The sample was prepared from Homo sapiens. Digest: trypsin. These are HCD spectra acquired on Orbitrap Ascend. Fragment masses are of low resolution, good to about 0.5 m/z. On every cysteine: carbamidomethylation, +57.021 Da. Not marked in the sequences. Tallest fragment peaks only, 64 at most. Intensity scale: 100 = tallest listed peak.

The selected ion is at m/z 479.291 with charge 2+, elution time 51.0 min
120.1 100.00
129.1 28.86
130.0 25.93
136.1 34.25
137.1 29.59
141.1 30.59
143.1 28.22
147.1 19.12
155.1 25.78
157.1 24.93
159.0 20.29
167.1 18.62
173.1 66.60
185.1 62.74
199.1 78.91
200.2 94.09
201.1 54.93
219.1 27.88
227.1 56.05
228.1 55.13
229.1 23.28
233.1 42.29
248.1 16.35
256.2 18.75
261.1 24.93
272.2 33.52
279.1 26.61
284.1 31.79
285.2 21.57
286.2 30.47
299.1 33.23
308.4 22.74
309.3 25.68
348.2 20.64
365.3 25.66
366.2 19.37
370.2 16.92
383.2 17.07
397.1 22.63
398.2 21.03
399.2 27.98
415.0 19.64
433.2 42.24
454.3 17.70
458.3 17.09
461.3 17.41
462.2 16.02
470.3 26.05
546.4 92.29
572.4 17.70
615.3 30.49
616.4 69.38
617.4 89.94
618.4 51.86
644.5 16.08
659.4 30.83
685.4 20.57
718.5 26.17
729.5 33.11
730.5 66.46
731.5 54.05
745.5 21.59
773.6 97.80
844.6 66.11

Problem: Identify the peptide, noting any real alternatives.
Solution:
1) LANILFTR[+10.0083] (very strong)

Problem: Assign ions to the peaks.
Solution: {"120.1": "F immonium", "157.1": "a2", "167.1": "b2-H2O or y1-H2O", "185.1": "y1 or b2", "286.2": "y2", "299.1": "b3", "433.2": "y3", "470.3": "parent-H2O++", "546.4": "y4", "644.5": "a6", "659.4": "y5", "745.5": "a7", "773.6": "y6", "844.6": "y7"}

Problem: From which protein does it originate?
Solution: Retinol dehydrogenase 14 (RDH14, Q9HBH5), residues 222 to 229.

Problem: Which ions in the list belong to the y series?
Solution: y2, y3, y4, y5, y6 and y7.